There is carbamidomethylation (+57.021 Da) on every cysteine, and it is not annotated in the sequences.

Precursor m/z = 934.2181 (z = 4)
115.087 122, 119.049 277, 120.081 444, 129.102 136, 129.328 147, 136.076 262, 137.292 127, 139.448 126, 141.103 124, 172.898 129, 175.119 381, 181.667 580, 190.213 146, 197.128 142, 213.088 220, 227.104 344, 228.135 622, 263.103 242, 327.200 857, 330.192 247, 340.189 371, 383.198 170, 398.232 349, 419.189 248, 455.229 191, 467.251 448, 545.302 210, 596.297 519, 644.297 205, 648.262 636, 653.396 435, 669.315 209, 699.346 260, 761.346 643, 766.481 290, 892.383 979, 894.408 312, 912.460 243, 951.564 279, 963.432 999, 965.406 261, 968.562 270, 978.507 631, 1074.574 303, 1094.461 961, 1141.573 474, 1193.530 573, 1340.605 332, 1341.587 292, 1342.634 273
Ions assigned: 175.119 = y1 +R, 419.189 = y3 +ED, 648.262 = y5 +ND, 761.346 = y6 +I, 892.383 = y7 +M, 963.432 = y8 +A, 1094.461 = y9 +M, 1193.530 = y10 +V, 1340.605 = y11 +F, 228.135 = b2 +VQ, 327.200 = b3 +V, 653.396 = b7, 766.481 = b8 +L, 968.562 = b10 +TT, 951.564 = b10-NH3, 227.104 = int. PE, 340.189 = int. PEL, 120.081 = imm F
Interpretation: VQVLGGVLTTPELAADAAATAQTSQFVMAMINDEDR
Match confidence: 90%
Other contenders: none
Chemical formula: C159H261N43O56S2
Precursor error: +2.5 ppm
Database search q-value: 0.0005
Observed mass: 3732.843 Da
Order not shown by the fragments: V1-Q2, L4-V7, P11-Q25, N32-D33, E34-D35

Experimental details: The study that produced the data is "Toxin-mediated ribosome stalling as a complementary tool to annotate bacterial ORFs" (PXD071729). Species: Mycobacterium tuberculosis H37Rv. Proteins were proteolysed with trypsin. Run on Orbitrap Eclipse.